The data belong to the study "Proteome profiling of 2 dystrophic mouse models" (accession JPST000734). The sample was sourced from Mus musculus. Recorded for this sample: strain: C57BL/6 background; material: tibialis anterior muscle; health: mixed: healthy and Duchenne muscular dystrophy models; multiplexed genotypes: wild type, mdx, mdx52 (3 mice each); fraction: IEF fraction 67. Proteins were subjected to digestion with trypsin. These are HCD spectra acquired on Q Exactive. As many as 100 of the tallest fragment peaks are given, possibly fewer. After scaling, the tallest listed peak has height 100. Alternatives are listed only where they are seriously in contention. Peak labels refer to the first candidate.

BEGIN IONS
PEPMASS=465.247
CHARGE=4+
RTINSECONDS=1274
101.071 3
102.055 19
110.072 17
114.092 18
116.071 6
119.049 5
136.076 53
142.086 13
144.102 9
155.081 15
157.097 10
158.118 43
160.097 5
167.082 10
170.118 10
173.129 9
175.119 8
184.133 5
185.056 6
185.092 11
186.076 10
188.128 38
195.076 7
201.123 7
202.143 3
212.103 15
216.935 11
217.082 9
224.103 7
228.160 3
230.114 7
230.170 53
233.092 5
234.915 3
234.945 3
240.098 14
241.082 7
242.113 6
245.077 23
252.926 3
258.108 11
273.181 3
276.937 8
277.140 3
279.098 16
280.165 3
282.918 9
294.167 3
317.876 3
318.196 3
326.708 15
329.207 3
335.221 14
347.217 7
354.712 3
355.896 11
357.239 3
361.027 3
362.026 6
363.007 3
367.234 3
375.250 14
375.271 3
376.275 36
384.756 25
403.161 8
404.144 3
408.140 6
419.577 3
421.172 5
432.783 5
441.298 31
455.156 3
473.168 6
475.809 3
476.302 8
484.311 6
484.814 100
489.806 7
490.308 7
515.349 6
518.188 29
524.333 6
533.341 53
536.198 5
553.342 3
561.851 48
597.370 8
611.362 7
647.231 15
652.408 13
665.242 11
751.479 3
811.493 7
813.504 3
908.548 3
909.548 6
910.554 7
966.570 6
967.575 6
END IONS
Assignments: [(376.275, "y1+"), (335.221, "y3++"), (384.756, "y4++"), (441.298, "y5++"), (484.814, "y6++"), (533.341, "y7++"), (355.896, "y7+++"), (561.851, "y8++"), (597.370, "y9++"), (258.108, "b2+"), (421.172, "b3+"), (536.198, "b4+"), (665.242, "b5+"), (515.349, "y2-NH3+"), (652.408, "y3-NH3+"), (326.708, "y3-NH3++"), (751.479, "y4-NH3+"), (432.783, "y5-NH3++"), (475.809, "y6-H2O++"), (476.302, "y6-NH3++"), (524.333, "y7-H2O++"), (553.342, "y8-NH3++"), (240.098, "b2-H2O+"), (241.082, "b2-NH3+"), (403.161, "b3-H2O+"), (404.144, "b3-NH3+"), (518.188, "b4-H2O+"), (647.231, "b5-H2O+"), (101.071, "a1+"), (230.114, "a2+"), (155.081, "internal GP"), (157.097, "internal PS-CO"), (167.082, "internal PS-H2O"), (173.129, "internal SI-CO"), (185.092, "internal PS"), (201.123, "internal SI"), (217.082, "internal DE-CO"), (224.103, "internal GPS-H2O"), (242.113, "internal GPS"), (245.077, "internal DE"), (279.098, "internal YD"), (294.167, "internal HR"), (408.140, "internal EYD"), (102.055, "Imm-E"), (110.072, "Imm-H"), (136.076, "Imm-Y"), (230.170, "whole tag")]
Suggested sequence: QEYDEAGPSIVHRK(+229.16), almost certain, 99%
Calculated monoisotopic mass: 1856.9584 Da
Explained intensity: 67%
Cleavages seen: 11 of 13
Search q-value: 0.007
Observed mass: 1856.959 Da